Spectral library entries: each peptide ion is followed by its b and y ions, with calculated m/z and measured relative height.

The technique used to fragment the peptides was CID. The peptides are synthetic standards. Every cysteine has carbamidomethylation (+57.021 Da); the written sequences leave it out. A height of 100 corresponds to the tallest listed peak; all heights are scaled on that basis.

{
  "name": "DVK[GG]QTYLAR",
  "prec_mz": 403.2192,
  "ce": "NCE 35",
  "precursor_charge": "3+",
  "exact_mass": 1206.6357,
  "msms": [[175.119,6.0,"y1"],[180.124,2.0,"y3^2+"],[215.103,24.0,"b2"],[229.124,2.0,"b3^2+"],[246.156,20.0,"y2"],[261.655,7.0,"y4^2+"],[293.153,9.0,"b4^2+"],[312.179,6.0,"y5^2+"],[343.677,16.0,"b5^2+"],[359.240,100.0,"y3"],[376.208,7.0,"y6^2+"],[425.209,36.0,"b6^2+"],[457.241,6.0,"b3"],[481.751,6.0,"b7^2+"],[497.277,53.0,"y7^2+"],[517.269,2.0,"b8^2+"],[522.303,24.0,"y4"],[546.812,7.0,"y8^2+"],[585.299,4.0,"b4"],[623.351,9.0,"y5"],[686.347,5.0,"b5"],[849.410,1.0,"b6"]]
}

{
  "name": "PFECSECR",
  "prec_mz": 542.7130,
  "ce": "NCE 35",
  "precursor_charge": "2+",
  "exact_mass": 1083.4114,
  "msms": [[175.119,3.3,"y1"],[245.128,23.3,"b2"],[276.116,1.1,"y4^2+"],[335.150,22.2,"y2"],[356.131,3.3,"y5^2+"],[374.171,15.6,"b3"],[420.652,7.8,"y6^2+"],[464.192,21.1,"y3"],[494.187,12.2,"y7^2+"],[534.202,68.9,"b4"],[551.224,16.7,"y4"],[621.234,3.3,"b5"],[711.255,52.2,"y5"],[750.276,7.8,"b6"],[840.297,100.0,"y6"],[910.307,5.6,"b7"],[987.366,23.3,"y7"]]
}

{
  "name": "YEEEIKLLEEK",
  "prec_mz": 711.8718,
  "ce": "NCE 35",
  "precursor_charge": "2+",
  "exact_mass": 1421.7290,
  "msms": [[276.155,37.0,"y2"],[293.113,44.0,"b2"],[316.187,2.0,"y5^2+"],[380.234,2.0,"y6^2+"],[396.692,2.0,"b6^2+"],[405.198,25.0,"y3"],[422.156,24.0,"b3"],[436.776,13.0,"y7^2+"],[453.234,5.0,"b7^2+"],[501.298,39.0,"y8^2+"],[518.282,40.0,"y4"],[551.198,52.0,"b4"],[565.819,94.0,"y9^2+"],[574.298,12.0,"b9^2+"],[630.340,51.0,"y10^2+"],[631.366,74.0,"y5"],[638.819,18.0,"b10^2+"],[664.282,31.0,"b5"],[759.461,100.0,"y6"],[792.377,9.0,"b6"],[872.545,90.0,"y7"],[905.461,41.0,"b7"],[1001.588,61.0,"y8"],[1018.546,46.0,"b8"],[1130.630,88.0,"y9"],[1147.588,77.0,"b9"],[1259.673,8.0,"y10"],[1276.631,43.0,"b10"]]
}

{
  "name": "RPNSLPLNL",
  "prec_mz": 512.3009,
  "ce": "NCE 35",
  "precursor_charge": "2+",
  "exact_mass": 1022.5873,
  "msms": [[228.122,3.0,"b4^2+"],[246.145,17.0,"y2"],[254.161,5.0,"b2"],[333.190,9.0,"b6^2+"],[359.229,1.0,"y3"],[368.204,1.0,"b3"],[389.732,7.0,"b7^2+"],[446.754,77.0,"b8^2+"],[455.236,7.0,"b4"],[456.282,76.0,"y4"],[568.320,100.0,"b5"],[569.366,25.0,"y5"],[665.373,2.0,"b6"],[770.441,2.0,"y7"],[778.457,44.0,"b7"],[892.500,14.0,"b8"]]
}

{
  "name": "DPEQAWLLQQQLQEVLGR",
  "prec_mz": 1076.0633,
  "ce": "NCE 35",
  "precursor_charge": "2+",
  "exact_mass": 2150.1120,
  "msms": [[342.130,2.0,"b3"],[345.224,26.0,"y3"],[444.293,23.0,"y4"],[470.188,7.0,"b4"],[541.225,27.0,"b5"],[573.336,38.0,"y5"],[701.394,43.0,"y6"],[727.305,43.0,"b6"],[805.954,2.0,"y13^2+"],[814.478,38.0,"y7"],[840.389,75.0,"b7"],[841.473,44.0,"y14^2+"],[905.502,9.0,"y15^2+"],[942.537,42.0,"y8"],[953.473,86.0,"b8"],[970.023,8.0,"y16^2+"],[1018.550,9.0,"y17^2+"],[1070.595,3.0,"y9"],[1081.531,7.0,"b9"],[1198.654,100.0,"y10"],[1209.590,27.0,"b10"],[1311.738,86.0,"y11"],[1337.648,18.0,"b11"],[1424.822,49.0,"y12"],[1450.733,26.0,"b12"],[1578.791,20.0,"b13"],[1610.901,30.0,"y13"],[1681.938,10.0,"y14"],[1707.834,13.0,"b14"],[1806.902,26.0,"b15"],[1809.997,3.0,"y15"],[1919.986,29.0,"b16"],[1977.008,4.0,"b17"]]
}

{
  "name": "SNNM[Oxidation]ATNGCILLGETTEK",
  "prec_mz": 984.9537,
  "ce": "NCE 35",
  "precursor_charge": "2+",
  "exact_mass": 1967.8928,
  "msms": [[316.125,2.7,"b3"],[377.203,4.0,"y3"],[463.161,6.7,"b4"],[478.251,26.7,"y4"],[502.287,2.7,"y9^2+"],[534.198,8.0,"b5"],[582.302,2.7,"y10^2+"],[607.293,6.7,"y5"],[635.245,6.7,"b6"],[664.315,100.0,"y6"],[667.835,4.0,"y12^2+"],[718.359,1.3,"y13^2+"],[749.288,13.3,"b7"],[777.399,53.3,"y7"],[827.395,13.3,"y15^2+"],[884.416,21.3,"y16^2+"],[890.483,53.3,"y8"],[941.438,9.3,"y17^2+"],[966.340,65.3,"b9"],[1003.567,16.0,"y9"],[1079.424,5.3,"b10"],[1163.598,9.3,"y10"],[1192.509,14.7,"b11"],[1220.619,42.7,"y11"],[1305.593,20.0,"b12"],[1334.662,29.3,"y12"],[1362.614,2.7,"b13"],[1435.710,28.0,"y13"],[1491.657,13.3,"b14"],[1506.747,12.0,"y14"],[1592.704,4.0,"b15"],[1822.795,2.7,"b17"]]
}